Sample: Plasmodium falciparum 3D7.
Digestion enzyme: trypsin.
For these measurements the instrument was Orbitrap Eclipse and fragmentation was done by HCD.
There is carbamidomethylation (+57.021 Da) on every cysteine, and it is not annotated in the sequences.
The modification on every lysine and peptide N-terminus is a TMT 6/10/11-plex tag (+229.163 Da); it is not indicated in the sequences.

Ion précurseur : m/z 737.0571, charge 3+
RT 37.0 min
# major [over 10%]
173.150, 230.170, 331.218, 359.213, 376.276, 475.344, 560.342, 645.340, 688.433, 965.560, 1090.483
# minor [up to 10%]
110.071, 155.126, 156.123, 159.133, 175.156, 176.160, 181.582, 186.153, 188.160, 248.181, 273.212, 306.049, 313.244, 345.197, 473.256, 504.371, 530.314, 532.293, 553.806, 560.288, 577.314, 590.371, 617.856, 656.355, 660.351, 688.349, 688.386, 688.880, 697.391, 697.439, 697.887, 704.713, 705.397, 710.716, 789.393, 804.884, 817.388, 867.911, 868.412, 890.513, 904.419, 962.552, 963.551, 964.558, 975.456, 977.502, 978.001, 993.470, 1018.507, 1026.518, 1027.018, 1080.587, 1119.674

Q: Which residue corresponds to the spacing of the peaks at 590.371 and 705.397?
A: The peaks are 115.026 apart, matching aspartate (D) with residue mass 115.027.

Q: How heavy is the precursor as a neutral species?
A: Neutral mass = 3 × (m/z − 1.00728) = 2208.149 Da.

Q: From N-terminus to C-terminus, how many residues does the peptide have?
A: The peptide is 14 residues long.

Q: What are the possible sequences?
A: ENSQESAN[Deamidated]GKDDVK [very strong]

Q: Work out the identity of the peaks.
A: {"230.17": "intact tag", "560.34": "y6++", "376.28": "y1", "475.34": "y2", "1090.48": "b8", "359.21": "b1", "645.34": "int N[Deamidated]GKD", "331.22": "a1", "817.39": "b5", "590.37": "y3", "473.26": "b2", "688.35": "b4", "560.29": "b3", "868.41": "b12++ 13C", "904.42": "b6", "660.35": "a4", "617.86": "y7++", "705.40": "y4", "532.29": "a3", "789.39": "a5", "975.46": "b7", "867.91": "b12++", "530.31": "int N[Deamidated]GK", "1119.67": "y6"}

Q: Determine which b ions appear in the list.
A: b1, b2, b3, b4, b5, b6, b7, b8 and b12.

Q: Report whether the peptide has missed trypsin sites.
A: 1; cleavage was missed after K10.

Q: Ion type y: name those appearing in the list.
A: y1, y2, y3, y4, y6 and y7.

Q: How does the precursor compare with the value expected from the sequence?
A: We calculate m/z 737.0566, so the error is +0.7 ppm.